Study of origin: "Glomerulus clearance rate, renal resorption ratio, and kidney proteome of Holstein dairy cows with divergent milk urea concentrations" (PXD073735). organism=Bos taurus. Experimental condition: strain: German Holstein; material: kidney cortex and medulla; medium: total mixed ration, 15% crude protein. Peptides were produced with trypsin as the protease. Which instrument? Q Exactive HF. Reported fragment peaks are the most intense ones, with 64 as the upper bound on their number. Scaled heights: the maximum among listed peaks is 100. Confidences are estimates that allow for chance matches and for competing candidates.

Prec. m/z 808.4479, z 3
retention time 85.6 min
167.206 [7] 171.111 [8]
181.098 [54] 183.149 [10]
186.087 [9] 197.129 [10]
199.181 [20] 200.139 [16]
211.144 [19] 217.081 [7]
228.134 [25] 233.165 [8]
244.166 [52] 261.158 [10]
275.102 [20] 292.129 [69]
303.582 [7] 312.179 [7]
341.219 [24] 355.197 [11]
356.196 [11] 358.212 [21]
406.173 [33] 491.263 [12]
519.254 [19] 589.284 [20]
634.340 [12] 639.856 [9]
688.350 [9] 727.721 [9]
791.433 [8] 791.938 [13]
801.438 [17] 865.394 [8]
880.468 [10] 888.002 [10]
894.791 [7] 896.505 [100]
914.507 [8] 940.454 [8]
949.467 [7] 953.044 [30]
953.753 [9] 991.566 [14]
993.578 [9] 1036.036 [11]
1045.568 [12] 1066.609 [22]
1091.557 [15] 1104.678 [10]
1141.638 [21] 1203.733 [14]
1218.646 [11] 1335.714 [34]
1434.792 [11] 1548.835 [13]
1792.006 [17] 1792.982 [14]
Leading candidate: YQNLLPLFVGHNLLLVSEEPK, confident, 99%
Mods: none | Calculated mass: 2422.3260 Da | Error: -1.7 ppm | Explained intensity: 68% | Cleavages seen: 14 of 20 | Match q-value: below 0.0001 | Protein: Large ribosomal subunit protein uL10m (MRPL10, Q3MHY7) | Precursor neutral mass: 2422.322 Da | Stretches of unproven order: Y1-Q2, P6-L7, N12-L13, S17-E19, P20-K21
Identified fragments:
244.166 → y2
589.284 → y5
688.350 → y6
801.438 → y7
914.507 → y8
1141.638 → y10
639.856 → y11(2+)
1335.714 → y12
1434.792 → y13
791.433 → y14(2+)
1792.006 → y16
896.505 → y16(2+)
953.044 → y17(2+)
1066.609 → y19(2+)
292.129 → b2
406.173 → b3
519.254 → b4
355.197 → y3-H2O
888.002 → y16-NH3(2+)
275.102 → b2-NH3
491.263 → a4
183.149 → internal LP-CO
200.139 → internal NL-CO
211.144 → internal LP
217.081 → internal SE
228.134 → internal NL
233.165 → internal LF-CO
261.158 → internal LF
341.219 → internal NLL
358.212 → internal PLF
791.938 → y14(2+) M+1